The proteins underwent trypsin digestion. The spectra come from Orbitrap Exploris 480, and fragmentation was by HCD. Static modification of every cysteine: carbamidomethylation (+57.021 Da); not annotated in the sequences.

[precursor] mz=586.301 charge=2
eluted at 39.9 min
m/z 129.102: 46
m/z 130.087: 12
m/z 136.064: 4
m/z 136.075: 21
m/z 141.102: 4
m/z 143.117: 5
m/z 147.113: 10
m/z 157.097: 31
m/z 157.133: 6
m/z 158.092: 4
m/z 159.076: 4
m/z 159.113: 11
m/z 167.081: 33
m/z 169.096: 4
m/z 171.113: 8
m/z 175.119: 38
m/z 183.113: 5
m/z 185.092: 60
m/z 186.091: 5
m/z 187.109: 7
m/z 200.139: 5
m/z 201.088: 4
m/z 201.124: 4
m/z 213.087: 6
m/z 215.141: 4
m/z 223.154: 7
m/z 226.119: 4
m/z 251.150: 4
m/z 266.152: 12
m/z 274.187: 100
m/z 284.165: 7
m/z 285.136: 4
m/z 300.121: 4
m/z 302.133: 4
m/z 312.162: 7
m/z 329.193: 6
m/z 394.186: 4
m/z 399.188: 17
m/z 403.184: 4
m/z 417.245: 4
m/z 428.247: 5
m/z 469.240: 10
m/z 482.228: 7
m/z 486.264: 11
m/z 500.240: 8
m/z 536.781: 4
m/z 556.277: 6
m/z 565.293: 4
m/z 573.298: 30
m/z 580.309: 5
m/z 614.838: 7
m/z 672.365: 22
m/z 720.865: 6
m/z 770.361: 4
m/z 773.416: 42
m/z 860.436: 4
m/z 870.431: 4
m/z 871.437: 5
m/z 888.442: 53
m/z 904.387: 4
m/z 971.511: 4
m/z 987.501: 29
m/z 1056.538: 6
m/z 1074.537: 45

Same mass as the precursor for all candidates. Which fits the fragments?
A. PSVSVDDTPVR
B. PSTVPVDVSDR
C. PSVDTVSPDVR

C, peptide PSVDTVSPDVR.

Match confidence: high, 99%
Peak assignments: 157.097 is a_2; 158.092 is y_1-NH3; 159.113 is int(SV-CO); 167.081 is b_2-H2O; 169.096 is int(SV-H2O); 175.119 is y_1; 183.113 is int(TV-H2O); 185.092 is b_2; 187.109 is int(SV); 201.124 is int(TV); 213.087 is int(PD); 266.152 is b_3-H2O; 274.187 is y_2; 300.121 is int(SPD); 302.133 is int(SVD); 399.188 is b_4; 403.184 is int(SVDT); 469.240 is y_4-NH3; 482.228 is b_5-H2O; 486.264 is y_4; 500.240 is b_5; 556.277 is y_5-NH3; 573.298 is y_5; 672.365 is y_6; 773.416 is y_7; 870.431 is y_8-H2O; 888.442 is y_8; 987.501 is y_9; 1056.538 is y_10-H2O; 1074.537 is y_10